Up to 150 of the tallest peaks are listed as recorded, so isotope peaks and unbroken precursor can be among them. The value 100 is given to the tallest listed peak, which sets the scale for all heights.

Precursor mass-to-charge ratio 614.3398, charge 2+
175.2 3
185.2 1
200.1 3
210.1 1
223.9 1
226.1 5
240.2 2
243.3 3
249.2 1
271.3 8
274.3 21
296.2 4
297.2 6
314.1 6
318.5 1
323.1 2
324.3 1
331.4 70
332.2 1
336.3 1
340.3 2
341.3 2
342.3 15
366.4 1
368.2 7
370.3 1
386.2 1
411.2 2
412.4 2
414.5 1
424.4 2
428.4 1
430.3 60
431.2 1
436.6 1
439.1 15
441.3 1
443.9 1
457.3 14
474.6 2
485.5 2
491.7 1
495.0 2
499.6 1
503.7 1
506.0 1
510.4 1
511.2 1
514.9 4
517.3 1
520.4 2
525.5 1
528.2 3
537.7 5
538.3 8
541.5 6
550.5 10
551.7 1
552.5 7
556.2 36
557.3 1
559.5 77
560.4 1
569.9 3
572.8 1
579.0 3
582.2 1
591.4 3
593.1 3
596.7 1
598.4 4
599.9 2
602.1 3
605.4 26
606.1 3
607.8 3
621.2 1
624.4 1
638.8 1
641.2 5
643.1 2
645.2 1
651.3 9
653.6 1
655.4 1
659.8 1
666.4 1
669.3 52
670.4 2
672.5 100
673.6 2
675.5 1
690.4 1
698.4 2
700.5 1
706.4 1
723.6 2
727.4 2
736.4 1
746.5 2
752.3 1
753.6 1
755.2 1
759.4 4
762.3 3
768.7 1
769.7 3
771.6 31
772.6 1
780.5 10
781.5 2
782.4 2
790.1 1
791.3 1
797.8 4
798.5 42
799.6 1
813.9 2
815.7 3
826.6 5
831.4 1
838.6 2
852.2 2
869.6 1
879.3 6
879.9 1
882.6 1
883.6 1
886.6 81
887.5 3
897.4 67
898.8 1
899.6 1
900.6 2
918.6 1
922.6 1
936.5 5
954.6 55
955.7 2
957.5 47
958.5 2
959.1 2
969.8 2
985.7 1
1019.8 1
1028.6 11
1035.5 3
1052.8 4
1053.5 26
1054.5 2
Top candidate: AGAAADVLEVGVR
Confidence: 99%
Modifications: none | Theoretical neutral mass: 1226.6619 Da
Fragment annotation: 672.5 y6; 886.6 y8; 559.5 y5; 331.4 y3; 897.4 b10; 430.3 y4; 954.6 b11; 669.3 b8; 957.5 y9; 798.5 b9; 556.2 b7; 771.6 y7; 1053.5 b12; 605.4 p-H2O++; 274.3 y2; 342.3 b5; 439.1 b6-H2O; 457.3 b6; 1028.6 y10; 780.5 b9-H2O; 550.5 y11++; 651.3 b8-H2O; 538.3 b7-H2O; 271.3 b4; 936.5 b11-H2O; 514.9 y10++; 1035.5 b12-H2O; 175.2 y1; 887.5 y8 M+1; 200.1 b3; 579.0 y12++; 243.3 a4; 1054.5 b12 M+1; 673.6 y6 M+1; 955.7 b11 M+1; 670.4 b8 M+1; 958.5 y9 M+1; 781.5 b9-H2O M+1; 560.4 y5 M+1; 799.6 b9 M+1; 431.2 y4 M+1; 557.3 b7 M+1; 772.6 y7 M+1

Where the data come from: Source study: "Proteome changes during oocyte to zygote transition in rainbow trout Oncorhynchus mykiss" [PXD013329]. Sample species: Oncorhynchus mykiss. The protease here was trypsin. MS2 spectra: CID, acquired on LTQ Orbitrap Elite. The fragment scans are low resolution (about ±0.5 m/z).